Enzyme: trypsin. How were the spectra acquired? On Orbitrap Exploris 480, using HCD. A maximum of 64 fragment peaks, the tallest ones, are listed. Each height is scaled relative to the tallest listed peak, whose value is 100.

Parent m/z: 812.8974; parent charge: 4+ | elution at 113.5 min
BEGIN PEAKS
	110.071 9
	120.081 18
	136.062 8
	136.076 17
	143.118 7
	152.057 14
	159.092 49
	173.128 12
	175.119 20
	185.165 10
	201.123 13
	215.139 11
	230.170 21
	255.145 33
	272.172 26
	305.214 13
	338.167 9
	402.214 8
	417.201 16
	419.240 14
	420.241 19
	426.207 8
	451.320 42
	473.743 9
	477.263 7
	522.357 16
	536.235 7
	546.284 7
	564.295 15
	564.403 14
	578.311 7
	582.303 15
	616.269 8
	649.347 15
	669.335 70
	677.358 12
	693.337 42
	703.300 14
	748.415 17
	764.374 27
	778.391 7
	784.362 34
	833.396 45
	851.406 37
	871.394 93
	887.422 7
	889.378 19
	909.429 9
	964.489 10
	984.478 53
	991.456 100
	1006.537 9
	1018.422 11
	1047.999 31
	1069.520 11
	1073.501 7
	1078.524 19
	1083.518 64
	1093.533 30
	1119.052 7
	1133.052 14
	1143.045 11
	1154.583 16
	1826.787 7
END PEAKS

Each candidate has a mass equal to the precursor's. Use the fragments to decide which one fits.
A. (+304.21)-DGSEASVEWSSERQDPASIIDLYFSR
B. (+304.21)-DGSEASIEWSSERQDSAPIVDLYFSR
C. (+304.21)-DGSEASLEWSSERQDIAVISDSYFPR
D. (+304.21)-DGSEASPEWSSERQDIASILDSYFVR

Selected: C, (+304.21)-DGSEASLEWSSERQDIAVISDSYFPR. For the b and y ions, the match counts are 7 for A, 12 for B, 23 for C and 7 for D.

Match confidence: 99%
Fragment ions: 120.081 = Imm-F, 136.076 = Imm-Y, 159.092 = Imm-W, 173.128 = int(SL-CO), 175.119 = y1, 201.123 = int(SL), 255.145 = y2-NH3, 272.172 = y2, 305.214 = whole tag, 402.214 = y3-NH3, 419.240 = y3, 420.241 = b1, 477.263 = b2, 546.284 = b3-H2O, 564.295 = b3, 582.303 = y4, 669.335 = y5, 693.337 = b4, 764.374 = b5, 784.362 = y6, 833.396 = b6-H2O, 851.406 = b6, 871.394 = y7, 964.489 = b7, 984.478 = y8, 991.456 = b15++, 1047.999 = b16++, 1069.520 = y18-H2O++, 1078.524 = y18++, 1083.518 = b17++, 1093.533 = b8, 1133.052 = b18++, 1143.045 = y19++, 1154.583 = y10